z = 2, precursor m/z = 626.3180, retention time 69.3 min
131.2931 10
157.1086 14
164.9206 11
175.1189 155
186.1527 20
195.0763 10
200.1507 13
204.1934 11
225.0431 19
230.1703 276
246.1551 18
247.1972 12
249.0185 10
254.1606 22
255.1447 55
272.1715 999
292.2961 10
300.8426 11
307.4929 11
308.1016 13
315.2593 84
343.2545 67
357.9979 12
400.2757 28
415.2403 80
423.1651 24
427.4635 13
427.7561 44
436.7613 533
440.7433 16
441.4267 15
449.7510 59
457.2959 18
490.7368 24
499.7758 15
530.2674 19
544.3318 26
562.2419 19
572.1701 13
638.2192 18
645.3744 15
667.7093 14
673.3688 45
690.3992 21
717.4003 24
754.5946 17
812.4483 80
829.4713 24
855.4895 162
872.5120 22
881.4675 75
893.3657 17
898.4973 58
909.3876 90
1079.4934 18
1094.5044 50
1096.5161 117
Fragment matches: 157.11 y(1)-H2O | 175.12 y(1) | 230.17 tag ion | 254.16 y(2)-H2O | 255.14 y(2)-NH3 | 272.17 y(2) | 308.10 internal-RC(triox) | 315.26 a(1) | 343.25 b(1) | 400.28 b(2) | 415.24 b(6)++ | 423.17 y(3) | 457.30 b(3) | 490.74 b(7)++ | 544.33 b(4) | 562.24 y(4)-NH3 | 645.37 a(5) | 673.37 b(5) | 812.45 b(6)-NH3 | 829.47 b(6) | 909.39 y(8)
Best hit: (tmt)-IGGSERC(triox)PR
Chance of being right: 90%
PTMs: a TMT 6/10/11-plex tag on the N-terminus and trioxidation on C7 | Theoretical neutral mass: 1250.6240 Da | Mass error: -2.1 ppm | Cleavages seen: 8 of 8 | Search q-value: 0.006

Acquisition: Sample origin: Homo sapiens. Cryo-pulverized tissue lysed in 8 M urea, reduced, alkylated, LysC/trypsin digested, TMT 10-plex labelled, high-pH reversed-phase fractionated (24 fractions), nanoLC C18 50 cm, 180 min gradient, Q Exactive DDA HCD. Sample details: material: lung tissue; clinical group: never-smoker lung adenocarcinoma without EGFR or ALK alteration; extract: tryptic peptides, high-pH reversed-phase fraction, global proteome; fraction: 6. Protease used: trypsin. Precursors were fragmented using HCD; instrument: Q Exactive.